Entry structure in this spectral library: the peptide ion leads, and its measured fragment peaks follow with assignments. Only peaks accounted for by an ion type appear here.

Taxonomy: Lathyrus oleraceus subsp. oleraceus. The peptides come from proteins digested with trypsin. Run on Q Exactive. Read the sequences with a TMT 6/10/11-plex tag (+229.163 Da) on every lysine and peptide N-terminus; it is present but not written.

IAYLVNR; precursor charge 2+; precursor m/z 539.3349
(112.087 9) = immonium R-NH3
(136.076 24) = immonium Y
(158.092 12) = y1-NH3
(175.119 51) = y1
(230.170 100) = cleaved tag
(272.135 22) = y2-NH3
(289.161 9) = y2
(315.259 28) = a1
(343.254 34) = b1
(348.191 22) = internal AYL
(371.204 7) = y3-NH3
(386.297 5) = a2
(388.231 6) = y3
(414.291 57) = b2
(484.288 6) = y4-NH3
(501.315 7) = y4
(530.821 4) = precursor-NH3 2+
(549.360 17) = a3
(577.354 100) = b3
(662.444 11) = a4
(664.377 7) = y5
(690.438 59) = b4
(735.415 31) = y6
(789.508 4) = b5
(1077.662 70) = precursor
Est. probability: 0.99